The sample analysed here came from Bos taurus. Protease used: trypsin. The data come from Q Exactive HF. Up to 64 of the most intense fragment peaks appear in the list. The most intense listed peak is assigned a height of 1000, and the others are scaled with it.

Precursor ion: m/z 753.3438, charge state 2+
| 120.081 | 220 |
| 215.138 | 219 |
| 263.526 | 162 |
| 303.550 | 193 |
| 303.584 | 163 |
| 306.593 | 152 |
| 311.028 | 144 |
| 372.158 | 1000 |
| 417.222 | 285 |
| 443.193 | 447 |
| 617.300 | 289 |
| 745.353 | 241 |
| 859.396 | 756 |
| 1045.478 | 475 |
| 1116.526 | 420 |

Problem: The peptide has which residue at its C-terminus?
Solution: R = arginine.

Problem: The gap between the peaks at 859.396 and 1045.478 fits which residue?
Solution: Gap: 186.082 | Match: tryptophan (W) | Residue mass: 186.079

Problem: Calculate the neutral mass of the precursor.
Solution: Applying (m/z − 1.00728) × 2 yields 1504.673 Da.

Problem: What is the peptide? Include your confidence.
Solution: {"ELM[Oxidation]AWNQAENQR": "99%"}

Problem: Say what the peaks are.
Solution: 417.222 y3; 617.300 y5; 745.353 y6; 859.396 y7; 1045.478 y8; 1116.526 y9; 372.158 b3-H2O; 443.193 b4-H2O; 215.138 a2

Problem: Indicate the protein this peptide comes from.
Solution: Small ribosomal subunit protein mS26 (MRPS26, Q3SZ86), residues 104 to 115.

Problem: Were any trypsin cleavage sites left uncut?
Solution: No missed cleavages.